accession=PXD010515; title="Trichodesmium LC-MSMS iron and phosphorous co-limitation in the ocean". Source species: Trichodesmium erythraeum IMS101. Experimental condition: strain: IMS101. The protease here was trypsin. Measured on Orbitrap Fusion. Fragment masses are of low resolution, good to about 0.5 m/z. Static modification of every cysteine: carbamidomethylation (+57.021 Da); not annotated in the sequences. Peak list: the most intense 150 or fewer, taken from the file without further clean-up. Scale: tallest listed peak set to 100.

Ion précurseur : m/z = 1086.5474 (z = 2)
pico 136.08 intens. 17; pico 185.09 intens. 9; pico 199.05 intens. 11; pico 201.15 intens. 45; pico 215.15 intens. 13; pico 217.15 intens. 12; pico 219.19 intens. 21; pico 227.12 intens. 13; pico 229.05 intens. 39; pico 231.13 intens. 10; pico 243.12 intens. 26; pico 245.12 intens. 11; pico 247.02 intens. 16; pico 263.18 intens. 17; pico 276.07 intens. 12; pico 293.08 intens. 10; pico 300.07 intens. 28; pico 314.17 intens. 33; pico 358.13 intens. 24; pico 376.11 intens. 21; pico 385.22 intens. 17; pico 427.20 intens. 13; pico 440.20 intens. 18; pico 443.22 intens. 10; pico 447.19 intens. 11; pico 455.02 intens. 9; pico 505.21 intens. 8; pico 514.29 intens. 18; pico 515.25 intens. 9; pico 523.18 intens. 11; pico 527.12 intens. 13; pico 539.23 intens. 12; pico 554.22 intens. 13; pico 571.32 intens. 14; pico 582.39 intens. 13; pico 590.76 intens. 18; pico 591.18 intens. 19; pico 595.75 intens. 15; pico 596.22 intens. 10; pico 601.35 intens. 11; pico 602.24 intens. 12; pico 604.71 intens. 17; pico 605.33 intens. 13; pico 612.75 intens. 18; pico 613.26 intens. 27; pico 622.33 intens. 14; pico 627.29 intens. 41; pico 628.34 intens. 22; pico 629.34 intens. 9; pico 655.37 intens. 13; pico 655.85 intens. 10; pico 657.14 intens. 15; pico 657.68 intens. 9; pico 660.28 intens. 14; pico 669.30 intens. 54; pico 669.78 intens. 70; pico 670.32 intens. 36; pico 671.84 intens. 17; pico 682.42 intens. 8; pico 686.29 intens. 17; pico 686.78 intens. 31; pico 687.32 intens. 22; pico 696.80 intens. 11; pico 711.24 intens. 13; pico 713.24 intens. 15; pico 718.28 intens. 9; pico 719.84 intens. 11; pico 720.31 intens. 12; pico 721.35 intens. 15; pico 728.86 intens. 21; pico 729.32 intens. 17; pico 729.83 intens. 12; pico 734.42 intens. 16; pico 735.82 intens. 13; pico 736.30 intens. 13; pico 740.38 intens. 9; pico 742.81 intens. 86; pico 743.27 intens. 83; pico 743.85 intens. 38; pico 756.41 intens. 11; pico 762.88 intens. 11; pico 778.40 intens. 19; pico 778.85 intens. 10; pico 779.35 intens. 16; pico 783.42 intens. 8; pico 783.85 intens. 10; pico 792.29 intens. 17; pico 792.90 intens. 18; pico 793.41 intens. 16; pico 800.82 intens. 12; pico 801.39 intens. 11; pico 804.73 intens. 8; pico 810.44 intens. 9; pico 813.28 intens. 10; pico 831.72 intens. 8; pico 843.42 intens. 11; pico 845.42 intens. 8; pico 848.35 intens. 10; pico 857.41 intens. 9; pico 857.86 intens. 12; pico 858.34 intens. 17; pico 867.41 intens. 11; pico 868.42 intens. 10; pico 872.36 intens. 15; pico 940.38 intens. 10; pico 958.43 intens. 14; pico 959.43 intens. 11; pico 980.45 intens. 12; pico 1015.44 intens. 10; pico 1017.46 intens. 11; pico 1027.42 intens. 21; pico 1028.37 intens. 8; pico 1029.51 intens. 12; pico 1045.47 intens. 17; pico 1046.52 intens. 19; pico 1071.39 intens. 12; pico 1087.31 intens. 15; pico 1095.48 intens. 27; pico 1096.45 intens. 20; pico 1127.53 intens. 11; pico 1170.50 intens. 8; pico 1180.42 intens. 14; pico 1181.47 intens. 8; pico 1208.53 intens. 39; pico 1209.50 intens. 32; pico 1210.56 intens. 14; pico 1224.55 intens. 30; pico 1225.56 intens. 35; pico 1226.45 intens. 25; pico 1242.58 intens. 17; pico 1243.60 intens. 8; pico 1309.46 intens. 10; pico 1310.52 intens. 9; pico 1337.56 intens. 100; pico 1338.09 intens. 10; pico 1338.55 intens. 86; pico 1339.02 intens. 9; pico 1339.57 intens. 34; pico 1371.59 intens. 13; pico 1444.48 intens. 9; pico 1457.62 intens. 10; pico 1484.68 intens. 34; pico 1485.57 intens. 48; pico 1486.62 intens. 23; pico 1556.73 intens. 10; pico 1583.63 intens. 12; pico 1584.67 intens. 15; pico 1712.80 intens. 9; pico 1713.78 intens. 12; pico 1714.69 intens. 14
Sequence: IEDLRPFSSYEFVEALISG
Chance of being right: 0.99
Next best: none found
Chemical formula: C100H150N22O32; Precursor mass error: +0.7 ppm; Bond coverage: 11 of 18; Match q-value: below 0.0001; Stretches of unproven order: I1-E2, L4-R5, P6-S8, A15-L16, I17-G19
Fragment matches:
- y3, 276.07
- y10, 1127.53
- b2, 243.12
- b3, 358.13
- b5, 627.29
- b8, 958.43
- b9, 1045.47
- b10, 1208.53
- b11, 1337.56
- b11²⁺, 669.78
- b12, 1484.68
- b12²⁺, 742.81
- b13, 1583.63
- b14, 1712.80
- a2, 215.15
- a4, 443.22
- a7, 843.42
- imm Y, 136.08
- b5 13C, 628.34
- b10 13C, 1209.50
- b13 13C, 1584.67
- b14 13C, 1713.78